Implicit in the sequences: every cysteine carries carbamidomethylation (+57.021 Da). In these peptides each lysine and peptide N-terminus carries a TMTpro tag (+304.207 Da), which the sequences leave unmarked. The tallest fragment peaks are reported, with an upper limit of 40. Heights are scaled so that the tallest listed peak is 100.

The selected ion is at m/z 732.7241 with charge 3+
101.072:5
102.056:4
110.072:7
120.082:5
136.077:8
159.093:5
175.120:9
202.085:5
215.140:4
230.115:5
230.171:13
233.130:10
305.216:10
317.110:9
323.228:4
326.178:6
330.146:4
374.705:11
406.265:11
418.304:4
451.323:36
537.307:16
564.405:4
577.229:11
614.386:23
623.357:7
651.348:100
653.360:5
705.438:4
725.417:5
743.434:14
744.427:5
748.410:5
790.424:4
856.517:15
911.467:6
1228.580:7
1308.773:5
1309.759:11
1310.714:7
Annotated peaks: 451.323 = y1 | 614.386 = y2 | 743.434 = y3 | 856.517 = y4 | 406.265 = b1 | 537.307 = b2 | 651.348 = b3 | 748.410 = b4 | 911.467 = b5 | 725.417 = y3-H2O | 623.357 = a3 | 202.085 = int. SN | 317.110 = int. SND | 577.229 = int. PYSND | 102.056 = imm E | 136.077 = imm Y | 305.216 = tag ion
Candidate sequences:
#1 TMNPYSNDILEYK (confidence 99%)
Modifications: only the fixed ones
Elemental formula: C86[13C]14H156N18[15N]4O30S
Mass error: +3.4 ppm
Intensity explained: 67%
Backbone bonds with an ion: 9 of 12
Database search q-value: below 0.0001
Protein's organism: Mus musculus
Neutral mass: 2195.150 Da
Residues whose order the peaks leave open: S6-I9

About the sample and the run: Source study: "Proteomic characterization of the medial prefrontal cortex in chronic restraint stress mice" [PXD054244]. Biological source: Mus musculus. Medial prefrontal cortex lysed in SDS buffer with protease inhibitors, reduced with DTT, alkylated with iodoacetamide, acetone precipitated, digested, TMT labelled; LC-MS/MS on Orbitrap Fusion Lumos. Conditions of this sample: material: medial prefrontal cortex. The enzyme used for digestion was trypsin. Spectra from Orbitrap Fusion Lumos.